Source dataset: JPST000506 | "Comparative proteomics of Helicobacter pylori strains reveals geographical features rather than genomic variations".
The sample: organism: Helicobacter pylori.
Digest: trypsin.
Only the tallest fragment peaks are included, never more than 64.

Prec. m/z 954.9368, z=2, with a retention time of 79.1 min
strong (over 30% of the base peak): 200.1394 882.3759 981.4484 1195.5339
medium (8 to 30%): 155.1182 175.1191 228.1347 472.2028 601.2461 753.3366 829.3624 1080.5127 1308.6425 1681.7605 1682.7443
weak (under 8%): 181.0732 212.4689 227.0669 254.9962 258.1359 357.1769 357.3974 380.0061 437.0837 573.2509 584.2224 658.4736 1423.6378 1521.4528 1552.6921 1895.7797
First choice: [+57.0215]-GIEDELDVVEGMQFDR, probability 0.70; alternatively another sequence or form, probability 0.30
Neutral mass: 1907.859 Da
Peak annotations:
a2	200.1394
y10	1195.5339
y8	981.4484
y7	882.3759
y6	753.3366
y1	175.1191
b2	228.1347
b4	472.2028
y11	1308.6425
y9	1080.5127
b5	601.2461
y14	1681.7605
b7	829.3624
y13	1552.6921
a5	573.2509
b3	357.1769